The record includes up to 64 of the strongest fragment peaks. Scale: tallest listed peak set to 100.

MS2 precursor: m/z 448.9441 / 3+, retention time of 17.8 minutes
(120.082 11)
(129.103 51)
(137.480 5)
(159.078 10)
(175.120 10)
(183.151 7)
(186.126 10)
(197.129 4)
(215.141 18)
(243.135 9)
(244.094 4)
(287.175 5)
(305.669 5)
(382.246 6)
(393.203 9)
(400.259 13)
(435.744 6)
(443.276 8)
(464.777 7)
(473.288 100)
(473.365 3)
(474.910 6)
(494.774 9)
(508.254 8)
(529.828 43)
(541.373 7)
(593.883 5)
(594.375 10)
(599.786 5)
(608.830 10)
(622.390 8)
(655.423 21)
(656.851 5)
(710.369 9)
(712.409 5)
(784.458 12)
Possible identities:
1. TGKLPIGTFVRR, 90%
Calculated mass: 1343.8038 Da
Intensity explained: 49%
Bonds covered: 5 of 11
From protein: 2-oxoacid:ferredoxin oxidoreductase subunit beta (C3Y92_08660, A0A4V0YQS2)
Neutral mass: 1343.810 Da
Assignments:
175.120,y_1
473.288,y_8++
529.828,y_9++
593.883,y_10++
622.390,y_11++
159.078,b_2
287.175,b_3
400.259,b_4
464.777,y_8-NH3++
382.246,b_4-H2O
186.126,internal-GK
120.082,imm(F)

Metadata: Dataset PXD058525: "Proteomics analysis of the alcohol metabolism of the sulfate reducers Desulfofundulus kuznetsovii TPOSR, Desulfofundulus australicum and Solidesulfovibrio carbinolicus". enzyme=trypsin. Data were collected with HCD fragmentation on Orbitrap Exploris 480.